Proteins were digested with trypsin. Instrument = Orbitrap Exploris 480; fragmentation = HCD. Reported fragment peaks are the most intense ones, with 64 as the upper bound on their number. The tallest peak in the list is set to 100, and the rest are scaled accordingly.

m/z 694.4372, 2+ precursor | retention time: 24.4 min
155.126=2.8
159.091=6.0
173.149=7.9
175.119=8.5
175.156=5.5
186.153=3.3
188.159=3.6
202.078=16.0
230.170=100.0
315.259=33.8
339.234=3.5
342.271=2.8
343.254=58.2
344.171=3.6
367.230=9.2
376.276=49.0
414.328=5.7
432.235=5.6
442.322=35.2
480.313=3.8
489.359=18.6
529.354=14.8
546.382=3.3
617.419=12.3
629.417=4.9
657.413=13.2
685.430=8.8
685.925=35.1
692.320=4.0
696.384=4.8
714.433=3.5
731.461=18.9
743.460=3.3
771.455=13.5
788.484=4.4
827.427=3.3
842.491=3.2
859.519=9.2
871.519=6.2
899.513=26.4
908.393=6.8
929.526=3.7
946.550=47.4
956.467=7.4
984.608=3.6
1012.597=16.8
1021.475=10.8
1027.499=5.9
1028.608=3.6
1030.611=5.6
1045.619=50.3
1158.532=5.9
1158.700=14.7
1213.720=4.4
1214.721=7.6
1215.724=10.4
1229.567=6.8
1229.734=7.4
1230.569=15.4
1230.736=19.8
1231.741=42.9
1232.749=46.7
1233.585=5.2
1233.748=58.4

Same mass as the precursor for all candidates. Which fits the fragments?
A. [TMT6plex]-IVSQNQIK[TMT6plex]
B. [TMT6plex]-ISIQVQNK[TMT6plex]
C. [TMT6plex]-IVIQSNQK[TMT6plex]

(A)
Matches among the b and y ions: 14 for A, 4 for B and 6 for C.

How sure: high
Explained peaks: y1 at 376.276, y2 at 489.359, y3 at 617.419, y4 at 731.461, y5 at 859.519, y6 at 946.550, y7 at 1045.619, b1 at 343.254, b2 at 442.322, b3 at 529.354, b4 at 657.413, b5 at 771.455, b6 at 899.513, b7 at 1012.597, y4-NH3 at 714.433, y5-NH3 at 842.491, y6-NH3 at 929.526, a1 at 315.259, a2 at 414.328, a4 at 629.417, a5 at 743.460, a6 at 871.519, a7 at 984.608, prec-H2O^2 at 685.430, prec-NH3^2 at 685.925, whole tag at 230.170